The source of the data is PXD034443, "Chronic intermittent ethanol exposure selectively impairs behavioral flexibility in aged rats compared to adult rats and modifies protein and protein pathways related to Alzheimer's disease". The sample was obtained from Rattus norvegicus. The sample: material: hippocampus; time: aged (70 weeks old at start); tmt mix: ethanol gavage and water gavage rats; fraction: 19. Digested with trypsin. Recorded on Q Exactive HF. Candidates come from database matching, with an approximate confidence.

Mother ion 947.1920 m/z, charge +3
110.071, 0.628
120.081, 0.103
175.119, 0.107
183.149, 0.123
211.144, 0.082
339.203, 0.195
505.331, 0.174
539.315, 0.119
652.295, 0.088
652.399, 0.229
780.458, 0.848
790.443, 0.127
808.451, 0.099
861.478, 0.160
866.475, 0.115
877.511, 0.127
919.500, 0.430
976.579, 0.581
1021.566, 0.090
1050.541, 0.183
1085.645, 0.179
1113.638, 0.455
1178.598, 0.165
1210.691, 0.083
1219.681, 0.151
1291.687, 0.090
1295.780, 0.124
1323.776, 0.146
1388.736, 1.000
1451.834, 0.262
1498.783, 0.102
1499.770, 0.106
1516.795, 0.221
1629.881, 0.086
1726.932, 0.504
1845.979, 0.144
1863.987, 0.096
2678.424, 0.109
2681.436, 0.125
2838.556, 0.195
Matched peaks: 110.071 -> immonium H, 120.081 -> immonium F, 175.119 -> y1, 183.149 -> internal PI-CO, 211.144 -> internal PI, 339.203 -> internal PIQ, 505.331 -> b2, 652.399 -> b3, 780.458 -> b4, 877.511 -> b5, 919.500 -> y8, 976.579 -> b6, 1050.541 -> y9, 1085.645 -> a7, 1113.638 -> b7, 1178.598 -> y10, 1210.691 -> b8, 1291.687 -> y11, 1295.780 -> a9, 1323.776 -> b9, 1388.736 -> y12, 1451.834 -> b10, 1498.783 -> y13-H2O, 1499.770 -> y13-NH3, 1516.795 -> y13, 1629.881 -> y14, 1726.932 -> y15, 1845.979 -> y16-H2O, 1863.987 -> y16
First choice: [TMTpro]-TVFQPVHPIQPIQMPAFTTVQR, probability 99%
Modifications: a TMTpro tag on the N-terminus; Molecular formula: C125[13C]7H208N32[15N]2O33S; Calculated monoisotopic mass: 2838.5539 Da; Error: +0.1 ppm; Explained intensity: 85%; Cleavages seen: 14 of 21; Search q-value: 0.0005; Organism: Rattus norvegicus; Observed mass: 2838.554 Da; Order not fixed by the main ion series: T1-V2, P15-Q21